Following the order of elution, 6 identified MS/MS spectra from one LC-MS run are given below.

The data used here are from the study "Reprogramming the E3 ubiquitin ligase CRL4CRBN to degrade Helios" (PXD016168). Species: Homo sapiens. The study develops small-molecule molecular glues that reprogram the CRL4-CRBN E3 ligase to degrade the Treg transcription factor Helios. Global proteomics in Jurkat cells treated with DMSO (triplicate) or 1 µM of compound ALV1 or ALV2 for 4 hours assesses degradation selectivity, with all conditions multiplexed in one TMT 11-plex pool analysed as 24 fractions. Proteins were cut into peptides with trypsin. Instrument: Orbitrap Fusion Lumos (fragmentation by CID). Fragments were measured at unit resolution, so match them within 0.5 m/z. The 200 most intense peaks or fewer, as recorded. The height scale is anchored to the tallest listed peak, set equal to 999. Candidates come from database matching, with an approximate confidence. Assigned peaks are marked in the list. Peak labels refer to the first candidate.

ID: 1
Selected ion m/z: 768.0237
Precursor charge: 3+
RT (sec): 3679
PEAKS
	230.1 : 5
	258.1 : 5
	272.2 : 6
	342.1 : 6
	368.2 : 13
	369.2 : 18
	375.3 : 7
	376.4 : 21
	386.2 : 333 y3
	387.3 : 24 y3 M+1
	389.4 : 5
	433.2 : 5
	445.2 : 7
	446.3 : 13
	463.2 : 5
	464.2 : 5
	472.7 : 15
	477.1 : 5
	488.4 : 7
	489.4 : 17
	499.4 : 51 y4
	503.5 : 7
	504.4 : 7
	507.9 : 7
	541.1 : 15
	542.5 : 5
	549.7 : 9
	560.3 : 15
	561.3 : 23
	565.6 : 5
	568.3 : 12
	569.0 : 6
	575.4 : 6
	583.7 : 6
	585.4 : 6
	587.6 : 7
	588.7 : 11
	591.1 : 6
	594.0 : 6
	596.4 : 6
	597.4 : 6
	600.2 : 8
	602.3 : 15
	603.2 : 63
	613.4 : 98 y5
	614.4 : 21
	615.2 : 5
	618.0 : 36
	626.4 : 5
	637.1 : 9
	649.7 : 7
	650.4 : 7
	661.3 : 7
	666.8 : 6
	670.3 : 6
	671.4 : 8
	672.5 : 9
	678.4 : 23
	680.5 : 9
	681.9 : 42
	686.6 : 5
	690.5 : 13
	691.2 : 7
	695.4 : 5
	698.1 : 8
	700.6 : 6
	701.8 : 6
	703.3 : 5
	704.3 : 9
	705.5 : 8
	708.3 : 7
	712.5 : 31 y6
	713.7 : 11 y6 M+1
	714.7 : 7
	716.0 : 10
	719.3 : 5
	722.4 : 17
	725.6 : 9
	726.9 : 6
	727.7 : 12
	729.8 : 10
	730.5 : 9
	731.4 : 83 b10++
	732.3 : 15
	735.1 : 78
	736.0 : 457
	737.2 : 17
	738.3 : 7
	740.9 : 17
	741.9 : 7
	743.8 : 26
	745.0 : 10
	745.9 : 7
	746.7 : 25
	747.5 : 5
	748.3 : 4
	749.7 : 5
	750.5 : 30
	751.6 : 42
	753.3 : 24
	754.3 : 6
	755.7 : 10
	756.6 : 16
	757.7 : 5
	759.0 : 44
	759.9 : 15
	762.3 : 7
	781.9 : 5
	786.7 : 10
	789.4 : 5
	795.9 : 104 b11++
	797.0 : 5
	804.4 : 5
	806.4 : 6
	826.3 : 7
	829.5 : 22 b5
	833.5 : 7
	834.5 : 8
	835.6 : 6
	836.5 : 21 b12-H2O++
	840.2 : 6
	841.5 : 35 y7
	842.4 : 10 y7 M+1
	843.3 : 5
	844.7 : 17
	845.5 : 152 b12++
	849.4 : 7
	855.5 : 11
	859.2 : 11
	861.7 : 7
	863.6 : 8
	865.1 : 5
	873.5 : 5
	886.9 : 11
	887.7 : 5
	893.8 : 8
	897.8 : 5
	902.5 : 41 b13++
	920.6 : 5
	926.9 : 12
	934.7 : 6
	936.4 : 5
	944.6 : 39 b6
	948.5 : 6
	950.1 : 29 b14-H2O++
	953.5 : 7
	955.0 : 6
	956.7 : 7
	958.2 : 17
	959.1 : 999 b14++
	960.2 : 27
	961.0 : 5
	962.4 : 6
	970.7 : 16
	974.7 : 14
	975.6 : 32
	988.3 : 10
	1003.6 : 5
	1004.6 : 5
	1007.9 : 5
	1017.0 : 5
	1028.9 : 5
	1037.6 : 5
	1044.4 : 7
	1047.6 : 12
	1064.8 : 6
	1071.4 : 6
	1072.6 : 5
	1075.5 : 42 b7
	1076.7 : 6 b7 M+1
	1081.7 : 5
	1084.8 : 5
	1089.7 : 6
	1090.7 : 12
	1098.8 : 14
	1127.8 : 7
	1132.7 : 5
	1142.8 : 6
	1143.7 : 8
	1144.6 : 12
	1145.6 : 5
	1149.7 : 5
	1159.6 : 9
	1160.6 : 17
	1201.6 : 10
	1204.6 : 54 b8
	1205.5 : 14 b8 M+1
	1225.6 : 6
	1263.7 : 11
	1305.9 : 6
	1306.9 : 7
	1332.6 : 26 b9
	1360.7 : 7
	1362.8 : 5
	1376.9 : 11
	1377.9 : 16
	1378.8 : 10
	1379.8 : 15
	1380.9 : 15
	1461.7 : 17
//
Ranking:
1. [TMT6plex]-PEM[Oxidation]PEDMEQEEVNIPNR | very high, 99%
Backbone bonds with an ion: 10 of 16; Protein match: Isoform 2 of Methionine adenosyltransferase 2 subunit beta (MAT2B, Q9NZL9-2)

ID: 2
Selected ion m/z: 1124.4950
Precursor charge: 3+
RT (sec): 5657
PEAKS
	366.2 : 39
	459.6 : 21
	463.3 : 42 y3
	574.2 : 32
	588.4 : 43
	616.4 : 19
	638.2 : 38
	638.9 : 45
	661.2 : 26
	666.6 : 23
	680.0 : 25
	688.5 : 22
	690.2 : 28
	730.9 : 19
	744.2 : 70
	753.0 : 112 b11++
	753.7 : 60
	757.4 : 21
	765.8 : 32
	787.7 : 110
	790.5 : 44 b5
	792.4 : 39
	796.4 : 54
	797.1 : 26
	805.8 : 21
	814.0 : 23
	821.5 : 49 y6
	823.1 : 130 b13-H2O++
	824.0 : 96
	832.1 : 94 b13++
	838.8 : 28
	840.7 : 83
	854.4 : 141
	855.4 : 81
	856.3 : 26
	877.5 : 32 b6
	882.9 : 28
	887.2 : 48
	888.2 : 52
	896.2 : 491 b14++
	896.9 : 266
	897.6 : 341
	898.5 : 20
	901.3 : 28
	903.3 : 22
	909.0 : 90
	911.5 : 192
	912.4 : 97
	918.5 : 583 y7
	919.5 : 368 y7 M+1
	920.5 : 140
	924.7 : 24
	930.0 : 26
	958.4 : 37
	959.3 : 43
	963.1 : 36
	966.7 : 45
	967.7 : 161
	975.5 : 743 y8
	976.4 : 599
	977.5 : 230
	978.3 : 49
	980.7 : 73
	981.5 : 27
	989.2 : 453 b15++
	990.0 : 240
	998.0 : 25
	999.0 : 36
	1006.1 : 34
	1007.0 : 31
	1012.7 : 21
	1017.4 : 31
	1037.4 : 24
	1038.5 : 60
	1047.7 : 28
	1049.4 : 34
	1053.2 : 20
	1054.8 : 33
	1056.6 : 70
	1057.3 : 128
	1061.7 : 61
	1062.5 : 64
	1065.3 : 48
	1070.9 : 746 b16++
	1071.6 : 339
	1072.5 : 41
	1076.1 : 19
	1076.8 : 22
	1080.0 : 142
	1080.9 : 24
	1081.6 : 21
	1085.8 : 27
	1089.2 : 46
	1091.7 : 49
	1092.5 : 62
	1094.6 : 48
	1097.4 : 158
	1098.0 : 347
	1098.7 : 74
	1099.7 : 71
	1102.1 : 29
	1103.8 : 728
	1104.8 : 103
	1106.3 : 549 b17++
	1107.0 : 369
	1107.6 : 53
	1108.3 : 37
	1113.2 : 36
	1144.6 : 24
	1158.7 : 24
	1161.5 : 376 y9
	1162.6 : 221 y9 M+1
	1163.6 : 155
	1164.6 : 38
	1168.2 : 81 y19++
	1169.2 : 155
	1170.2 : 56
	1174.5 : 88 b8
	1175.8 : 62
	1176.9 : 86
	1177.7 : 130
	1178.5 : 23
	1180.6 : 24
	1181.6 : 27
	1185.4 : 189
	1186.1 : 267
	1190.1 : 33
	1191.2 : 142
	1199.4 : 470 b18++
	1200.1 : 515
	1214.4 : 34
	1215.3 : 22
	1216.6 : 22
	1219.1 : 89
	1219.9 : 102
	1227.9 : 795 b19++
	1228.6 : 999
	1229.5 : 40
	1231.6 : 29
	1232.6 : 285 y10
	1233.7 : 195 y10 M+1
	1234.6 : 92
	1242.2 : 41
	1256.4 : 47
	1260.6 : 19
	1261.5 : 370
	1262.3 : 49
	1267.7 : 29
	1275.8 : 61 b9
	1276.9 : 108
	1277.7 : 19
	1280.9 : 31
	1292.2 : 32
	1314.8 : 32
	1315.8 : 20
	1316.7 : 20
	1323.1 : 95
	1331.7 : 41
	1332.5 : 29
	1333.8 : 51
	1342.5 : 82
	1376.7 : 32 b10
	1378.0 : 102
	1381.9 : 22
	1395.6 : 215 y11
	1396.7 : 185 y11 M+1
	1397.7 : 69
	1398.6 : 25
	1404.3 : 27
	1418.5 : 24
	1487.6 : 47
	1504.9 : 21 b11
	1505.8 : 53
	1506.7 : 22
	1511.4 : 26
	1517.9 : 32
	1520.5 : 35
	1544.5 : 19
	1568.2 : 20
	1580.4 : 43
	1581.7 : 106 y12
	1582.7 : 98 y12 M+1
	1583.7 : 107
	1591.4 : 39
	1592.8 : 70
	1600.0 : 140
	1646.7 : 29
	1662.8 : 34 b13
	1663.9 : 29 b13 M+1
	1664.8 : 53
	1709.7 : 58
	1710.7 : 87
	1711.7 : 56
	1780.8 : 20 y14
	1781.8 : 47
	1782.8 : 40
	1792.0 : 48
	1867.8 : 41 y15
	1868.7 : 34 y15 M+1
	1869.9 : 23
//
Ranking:
1. [TMT6plex]-GLTC[Carbamidomethyl]ESC[Carbamidomethyl]HTTQSAQWYAWGPPNM[Oxidation]QC[Carbamidomethyl]R | very high, 99%
Backbone bonds with an ion: 17 of 25; Protein match: Metastasis-associated protein MTA2 (MTA2, O94776)

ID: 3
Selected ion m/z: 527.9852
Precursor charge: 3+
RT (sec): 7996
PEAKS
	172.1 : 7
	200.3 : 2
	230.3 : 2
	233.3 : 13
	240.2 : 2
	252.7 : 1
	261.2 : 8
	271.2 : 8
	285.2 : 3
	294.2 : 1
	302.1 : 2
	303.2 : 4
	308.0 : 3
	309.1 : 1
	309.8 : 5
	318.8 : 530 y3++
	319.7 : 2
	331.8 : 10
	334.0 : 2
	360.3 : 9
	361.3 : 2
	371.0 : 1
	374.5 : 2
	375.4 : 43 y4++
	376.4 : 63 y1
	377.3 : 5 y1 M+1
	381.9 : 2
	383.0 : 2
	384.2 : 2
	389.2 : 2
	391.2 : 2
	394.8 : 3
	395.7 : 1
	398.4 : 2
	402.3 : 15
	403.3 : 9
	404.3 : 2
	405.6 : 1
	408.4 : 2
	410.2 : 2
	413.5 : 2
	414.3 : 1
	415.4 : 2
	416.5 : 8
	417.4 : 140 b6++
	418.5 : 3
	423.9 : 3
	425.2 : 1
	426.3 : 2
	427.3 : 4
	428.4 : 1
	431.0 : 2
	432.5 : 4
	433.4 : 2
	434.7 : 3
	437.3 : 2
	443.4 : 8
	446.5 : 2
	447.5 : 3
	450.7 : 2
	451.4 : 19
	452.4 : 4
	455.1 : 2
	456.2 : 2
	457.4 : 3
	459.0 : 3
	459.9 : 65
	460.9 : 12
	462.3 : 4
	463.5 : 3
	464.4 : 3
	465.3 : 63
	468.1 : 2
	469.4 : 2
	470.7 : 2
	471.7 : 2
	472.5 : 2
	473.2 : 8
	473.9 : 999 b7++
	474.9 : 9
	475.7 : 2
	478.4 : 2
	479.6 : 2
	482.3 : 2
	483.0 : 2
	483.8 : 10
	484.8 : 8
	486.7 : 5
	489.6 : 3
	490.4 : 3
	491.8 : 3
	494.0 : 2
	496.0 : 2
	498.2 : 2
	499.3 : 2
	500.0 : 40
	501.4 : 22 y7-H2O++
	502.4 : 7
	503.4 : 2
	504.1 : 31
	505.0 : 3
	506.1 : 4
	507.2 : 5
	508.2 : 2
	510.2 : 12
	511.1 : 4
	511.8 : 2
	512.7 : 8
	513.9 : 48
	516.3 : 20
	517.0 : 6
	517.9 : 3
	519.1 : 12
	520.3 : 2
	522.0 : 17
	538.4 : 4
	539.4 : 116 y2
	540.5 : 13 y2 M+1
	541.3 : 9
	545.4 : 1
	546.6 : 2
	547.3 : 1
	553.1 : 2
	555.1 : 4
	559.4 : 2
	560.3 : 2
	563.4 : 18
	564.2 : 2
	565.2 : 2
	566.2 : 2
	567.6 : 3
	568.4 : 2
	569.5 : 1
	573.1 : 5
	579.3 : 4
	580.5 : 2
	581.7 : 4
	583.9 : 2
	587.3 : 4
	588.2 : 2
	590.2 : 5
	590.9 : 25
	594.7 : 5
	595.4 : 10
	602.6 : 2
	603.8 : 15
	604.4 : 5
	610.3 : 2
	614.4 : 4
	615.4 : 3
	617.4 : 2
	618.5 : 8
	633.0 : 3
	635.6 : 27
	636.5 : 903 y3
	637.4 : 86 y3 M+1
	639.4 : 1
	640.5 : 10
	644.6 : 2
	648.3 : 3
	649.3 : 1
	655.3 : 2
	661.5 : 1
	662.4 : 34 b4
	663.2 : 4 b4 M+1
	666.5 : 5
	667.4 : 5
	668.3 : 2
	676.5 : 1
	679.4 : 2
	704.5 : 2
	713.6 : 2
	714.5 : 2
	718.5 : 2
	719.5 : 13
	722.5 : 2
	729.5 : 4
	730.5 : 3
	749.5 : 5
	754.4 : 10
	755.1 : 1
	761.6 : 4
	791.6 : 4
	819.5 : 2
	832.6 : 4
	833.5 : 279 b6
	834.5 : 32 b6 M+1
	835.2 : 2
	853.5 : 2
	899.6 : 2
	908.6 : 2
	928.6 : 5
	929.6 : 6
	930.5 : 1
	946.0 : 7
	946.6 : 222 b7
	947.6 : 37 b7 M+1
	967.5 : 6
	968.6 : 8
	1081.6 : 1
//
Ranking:
1. [TMT6plex]-SVFVGNLPYK[TMT6plex] | very high, 99%
Backbone bonds with an ion: 5 of 9; Protein match: RNA-binding protein 34 (RBM34, P42696)

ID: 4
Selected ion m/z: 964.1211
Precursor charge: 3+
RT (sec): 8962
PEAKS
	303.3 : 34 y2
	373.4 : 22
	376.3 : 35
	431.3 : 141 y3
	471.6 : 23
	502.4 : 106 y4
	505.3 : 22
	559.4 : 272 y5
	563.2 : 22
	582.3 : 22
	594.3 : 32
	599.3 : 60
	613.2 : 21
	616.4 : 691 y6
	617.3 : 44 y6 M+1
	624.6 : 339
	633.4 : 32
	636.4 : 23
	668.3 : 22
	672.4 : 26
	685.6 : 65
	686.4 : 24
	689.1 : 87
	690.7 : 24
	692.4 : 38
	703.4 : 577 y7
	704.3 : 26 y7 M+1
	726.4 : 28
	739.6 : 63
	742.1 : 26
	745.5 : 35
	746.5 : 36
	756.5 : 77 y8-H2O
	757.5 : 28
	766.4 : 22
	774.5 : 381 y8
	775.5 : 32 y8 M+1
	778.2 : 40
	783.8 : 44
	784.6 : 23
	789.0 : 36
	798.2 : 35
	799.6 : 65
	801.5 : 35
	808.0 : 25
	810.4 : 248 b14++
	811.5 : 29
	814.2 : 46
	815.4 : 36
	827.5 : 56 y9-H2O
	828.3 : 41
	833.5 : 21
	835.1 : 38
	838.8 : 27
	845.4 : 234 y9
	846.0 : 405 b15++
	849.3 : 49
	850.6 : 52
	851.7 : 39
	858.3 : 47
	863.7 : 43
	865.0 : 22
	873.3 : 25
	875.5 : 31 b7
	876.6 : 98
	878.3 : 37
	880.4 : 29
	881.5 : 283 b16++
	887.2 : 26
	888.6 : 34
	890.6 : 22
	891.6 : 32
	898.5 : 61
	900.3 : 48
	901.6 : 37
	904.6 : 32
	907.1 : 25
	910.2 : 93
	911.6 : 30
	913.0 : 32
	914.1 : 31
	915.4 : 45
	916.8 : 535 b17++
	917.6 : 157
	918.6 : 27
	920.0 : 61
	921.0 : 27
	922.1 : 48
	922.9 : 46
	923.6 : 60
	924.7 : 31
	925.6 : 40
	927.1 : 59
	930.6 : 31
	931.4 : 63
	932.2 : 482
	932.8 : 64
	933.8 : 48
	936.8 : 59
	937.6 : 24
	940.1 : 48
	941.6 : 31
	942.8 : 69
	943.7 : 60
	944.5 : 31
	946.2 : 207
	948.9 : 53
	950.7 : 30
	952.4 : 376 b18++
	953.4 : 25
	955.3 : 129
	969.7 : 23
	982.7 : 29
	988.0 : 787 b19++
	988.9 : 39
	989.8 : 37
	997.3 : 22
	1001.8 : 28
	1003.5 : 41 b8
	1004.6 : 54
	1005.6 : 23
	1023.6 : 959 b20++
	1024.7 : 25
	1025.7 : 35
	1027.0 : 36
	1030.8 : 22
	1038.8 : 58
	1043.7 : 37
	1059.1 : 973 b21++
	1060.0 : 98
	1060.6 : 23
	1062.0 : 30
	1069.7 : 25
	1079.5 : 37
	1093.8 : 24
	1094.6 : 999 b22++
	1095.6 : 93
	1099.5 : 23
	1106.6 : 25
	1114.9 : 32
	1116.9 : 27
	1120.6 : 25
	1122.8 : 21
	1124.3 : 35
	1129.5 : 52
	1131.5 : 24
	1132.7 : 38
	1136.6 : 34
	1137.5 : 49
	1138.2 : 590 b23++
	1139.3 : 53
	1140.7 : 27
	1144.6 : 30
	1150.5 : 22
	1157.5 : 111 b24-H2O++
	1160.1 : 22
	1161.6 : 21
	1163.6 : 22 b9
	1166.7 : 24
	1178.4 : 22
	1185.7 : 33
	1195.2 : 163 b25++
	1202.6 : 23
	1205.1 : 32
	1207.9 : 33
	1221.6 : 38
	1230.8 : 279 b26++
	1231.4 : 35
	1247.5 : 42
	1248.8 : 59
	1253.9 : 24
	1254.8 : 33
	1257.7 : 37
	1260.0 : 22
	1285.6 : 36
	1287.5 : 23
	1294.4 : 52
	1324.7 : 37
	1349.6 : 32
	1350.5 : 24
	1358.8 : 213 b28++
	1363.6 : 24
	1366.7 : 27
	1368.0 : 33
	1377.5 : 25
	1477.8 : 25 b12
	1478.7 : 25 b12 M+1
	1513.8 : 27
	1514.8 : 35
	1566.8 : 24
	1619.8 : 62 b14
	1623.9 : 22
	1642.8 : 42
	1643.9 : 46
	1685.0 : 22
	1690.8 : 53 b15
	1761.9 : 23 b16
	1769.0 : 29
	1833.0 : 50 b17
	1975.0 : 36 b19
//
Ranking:
1. [TMT6plex]-GPADM[Oxidation]ASQC[Carbamidomethyl]WGAAAAAAAAAAASGGAQQR | very high, 99%
Backbone bonds with an ion: 19 of 28; Protein match: AT-rich interactive domain-containing protein 1A (ARID1A, O14497)

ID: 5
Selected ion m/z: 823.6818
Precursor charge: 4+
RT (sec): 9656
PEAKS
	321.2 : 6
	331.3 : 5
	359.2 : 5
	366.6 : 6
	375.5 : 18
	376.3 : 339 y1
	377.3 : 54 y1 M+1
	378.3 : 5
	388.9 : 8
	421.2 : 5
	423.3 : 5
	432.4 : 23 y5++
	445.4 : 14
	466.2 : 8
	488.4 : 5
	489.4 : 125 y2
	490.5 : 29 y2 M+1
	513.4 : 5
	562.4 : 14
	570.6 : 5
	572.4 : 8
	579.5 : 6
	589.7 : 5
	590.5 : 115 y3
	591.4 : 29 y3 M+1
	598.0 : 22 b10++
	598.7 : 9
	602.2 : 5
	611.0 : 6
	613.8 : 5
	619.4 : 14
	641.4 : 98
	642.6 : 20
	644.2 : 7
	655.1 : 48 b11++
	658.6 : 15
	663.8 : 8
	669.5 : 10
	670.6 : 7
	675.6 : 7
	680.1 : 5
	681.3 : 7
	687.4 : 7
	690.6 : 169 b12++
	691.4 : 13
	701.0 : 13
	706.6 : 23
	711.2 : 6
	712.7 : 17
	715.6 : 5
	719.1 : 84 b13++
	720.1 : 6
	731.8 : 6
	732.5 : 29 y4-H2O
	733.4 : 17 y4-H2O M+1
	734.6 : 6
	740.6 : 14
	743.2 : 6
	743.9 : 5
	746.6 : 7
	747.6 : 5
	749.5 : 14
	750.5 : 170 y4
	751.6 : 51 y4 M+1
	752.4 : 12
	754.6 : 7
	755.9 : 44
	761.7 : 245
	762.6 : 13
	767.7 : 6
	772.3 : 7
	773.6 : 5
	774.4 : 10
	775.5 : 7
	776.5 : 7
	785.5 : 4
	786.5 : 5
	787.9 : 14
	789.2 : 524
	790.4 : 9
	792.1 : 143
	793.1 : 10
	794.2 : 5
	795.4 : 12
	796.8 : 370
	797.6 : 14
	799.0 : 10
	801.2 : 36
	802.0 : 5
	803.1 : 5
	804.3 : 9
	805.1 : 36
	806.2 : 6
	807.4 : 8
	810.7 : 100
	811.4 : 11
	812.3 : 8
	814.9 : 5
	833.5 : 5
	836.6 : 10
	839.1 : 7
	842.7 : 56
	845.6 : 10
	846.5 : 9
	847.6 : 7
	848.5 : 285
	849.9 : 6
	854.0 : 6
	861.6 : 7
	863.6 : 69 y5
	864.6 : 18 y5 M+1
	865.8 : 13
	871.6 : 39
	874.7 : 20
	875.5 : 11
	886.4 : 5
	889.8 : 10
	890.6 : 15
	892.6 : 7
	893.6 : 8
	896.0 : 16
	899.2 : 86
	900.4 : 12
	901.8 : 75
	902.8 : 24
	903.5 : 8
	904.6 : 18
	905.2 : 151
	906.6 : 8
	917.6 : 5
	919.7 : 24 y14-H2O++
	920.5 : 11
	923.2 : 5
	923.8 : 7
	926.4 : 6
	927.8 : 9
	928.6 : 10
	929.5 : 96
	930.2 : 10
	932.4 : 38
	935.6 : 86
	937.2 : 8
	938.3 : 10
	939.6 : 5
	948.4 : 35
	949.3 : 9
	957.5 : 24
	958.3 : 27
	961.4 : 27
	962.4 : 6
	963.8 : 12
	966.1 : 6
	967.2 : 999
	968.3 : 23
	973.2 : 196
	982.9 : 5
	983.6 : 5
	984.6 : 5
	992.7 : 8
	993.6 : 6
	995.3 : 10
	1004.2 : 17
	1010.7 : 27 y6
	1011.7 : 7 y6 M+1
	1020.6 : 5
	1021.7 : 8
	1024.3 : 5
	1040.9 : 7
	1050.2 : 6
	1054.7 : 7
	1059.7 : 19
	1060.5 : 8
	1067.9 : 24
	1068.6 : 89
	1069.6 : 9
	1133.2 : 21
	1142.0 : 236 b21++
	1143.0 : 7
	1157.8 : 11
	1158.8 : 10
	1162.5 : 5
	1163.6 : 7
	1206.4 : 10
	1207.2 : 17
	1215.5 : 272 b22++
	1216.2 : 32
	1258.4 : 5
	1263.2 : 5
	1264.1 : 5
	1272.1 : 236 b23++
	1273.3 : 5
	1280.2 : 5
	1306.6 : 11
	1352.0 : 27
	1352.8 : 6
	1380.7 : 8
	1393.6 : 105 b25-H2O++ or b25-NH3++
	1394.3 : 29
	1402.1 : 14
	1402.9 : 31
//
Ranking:
1. [TMT6plex]-HVGPGVLSM[Oxidation]ANAGPNTNGSQFFIC[Carbamidomethyl]TIK[TMT6plex] | very high, 99%
Backbone bonds with an ion: 10 of 26; Protein match: Peptidyl-prolyl cis-trans isomerase F, mitochondrial (PPIF, P30405)

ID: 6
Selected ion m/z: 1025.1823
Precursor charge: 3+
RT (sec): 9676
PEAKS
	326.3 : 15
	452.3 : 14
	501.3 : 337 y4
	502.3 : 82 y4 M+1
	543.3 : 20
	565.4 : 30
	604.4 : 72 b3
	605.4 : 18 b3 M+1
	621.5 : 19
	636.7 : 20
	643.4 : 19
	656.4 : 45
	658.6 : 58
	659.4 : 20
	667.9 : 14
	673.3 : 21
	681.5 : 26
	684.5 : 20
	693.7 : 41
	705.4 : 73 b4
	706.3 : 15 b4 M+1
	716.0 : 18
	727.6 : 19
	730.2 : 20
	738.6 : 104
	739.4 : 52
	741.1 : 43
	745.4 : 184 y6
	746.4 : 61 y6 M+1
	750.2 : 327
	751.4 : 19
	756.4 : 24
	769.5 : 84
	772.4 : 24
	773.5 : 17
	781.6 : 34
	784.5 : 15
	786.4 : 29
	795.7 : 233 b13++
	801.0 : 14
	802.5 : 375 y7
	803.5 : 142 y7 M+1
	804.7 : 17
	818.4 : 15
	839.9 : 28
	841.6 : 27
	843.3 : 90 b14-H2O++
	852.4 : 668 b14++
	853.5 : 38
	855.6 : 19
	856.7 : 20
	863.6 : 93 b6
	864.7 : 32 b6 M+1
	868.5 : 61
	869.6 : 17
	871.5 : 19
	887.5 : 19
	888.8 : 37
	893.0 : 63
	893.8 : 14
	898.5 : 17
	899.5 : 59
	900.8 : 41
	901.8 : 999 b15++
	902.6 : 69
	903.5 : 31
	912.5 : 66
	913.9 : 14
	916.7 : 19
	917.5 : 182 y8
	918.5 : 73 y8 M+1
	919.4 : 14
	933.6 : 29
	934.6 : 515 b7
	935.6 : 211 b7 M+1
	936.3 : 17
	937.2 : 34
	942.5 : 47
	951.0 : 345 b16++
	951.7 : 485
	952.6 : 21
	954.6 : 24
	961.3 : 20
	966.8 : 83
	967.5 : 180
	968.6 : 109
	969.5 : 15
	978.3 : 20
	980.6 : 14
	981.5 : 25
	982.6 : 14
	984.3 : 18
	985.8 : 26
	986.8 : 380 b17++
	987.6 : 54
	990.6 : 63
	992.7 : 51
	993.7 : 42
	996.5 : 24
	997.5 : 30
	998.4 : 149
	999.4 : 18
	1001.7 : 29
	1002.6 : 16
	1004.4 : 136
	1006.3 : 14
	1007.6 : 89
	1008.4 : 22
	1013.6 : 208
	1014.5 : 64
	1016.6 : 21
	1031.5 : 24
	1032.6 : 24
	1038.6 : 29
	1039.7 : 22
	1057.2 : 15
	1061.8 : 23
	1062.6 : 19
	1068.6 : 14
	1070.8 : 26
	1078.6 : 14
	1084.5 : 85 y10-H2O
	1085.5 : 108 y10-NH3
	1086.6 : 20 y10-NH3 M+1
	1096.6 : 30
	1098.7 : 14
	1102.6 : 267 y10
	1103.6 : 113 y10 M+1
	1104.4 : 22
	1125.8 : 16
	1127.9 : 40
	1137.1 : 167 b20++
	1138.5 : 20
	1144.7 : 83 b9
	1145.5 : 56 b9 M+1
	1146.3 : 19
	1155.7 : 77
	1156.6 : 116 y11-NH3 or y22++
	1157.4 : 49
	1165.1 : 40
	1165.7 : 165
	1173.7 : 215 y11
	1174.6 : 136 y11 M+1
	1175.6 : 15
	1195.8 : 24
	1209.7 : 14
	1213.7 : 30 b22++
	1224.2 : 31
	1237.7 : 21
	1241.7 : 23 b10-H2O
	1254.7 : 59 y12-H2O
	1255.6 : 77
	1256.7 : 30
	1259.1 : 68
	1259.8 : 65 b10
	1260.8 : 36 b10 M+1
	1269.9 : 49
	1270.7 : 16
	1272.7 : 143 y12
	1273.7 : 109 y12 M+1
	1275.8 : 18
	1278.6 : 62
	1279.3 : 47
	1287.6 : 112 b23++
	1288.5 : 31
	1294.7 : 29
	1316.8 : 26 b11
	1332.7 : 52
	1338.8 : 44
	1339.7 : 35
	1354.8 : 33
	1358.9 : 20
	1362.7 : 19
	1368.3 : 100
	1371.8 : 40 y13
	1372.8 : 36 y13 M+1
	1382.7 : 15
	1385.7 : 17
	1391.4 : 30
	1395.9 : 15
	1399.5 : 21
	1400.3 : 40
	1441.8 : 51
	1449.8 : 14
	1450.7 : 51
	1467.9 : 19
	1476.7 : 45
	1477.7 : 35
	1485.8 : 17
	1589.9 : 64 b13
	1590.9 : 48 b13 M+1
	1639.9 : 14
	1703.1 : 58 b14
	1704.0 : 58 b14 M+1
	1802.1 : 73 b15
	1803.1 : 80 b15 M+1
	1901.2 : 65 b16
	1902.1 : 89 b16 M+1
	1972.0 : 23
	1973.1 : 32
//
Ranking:
1. [TMT6plex]-NM[Oxidation]ITGTAPLDGC[Carbamidomethyl]ILVVAANDGPM[Oxidation]PQTR | very high, 99%
Backbone bonds with an ion: 17 of 26; Protein match: Elongation factor Tu, mitochondrial (TUFM, P49411)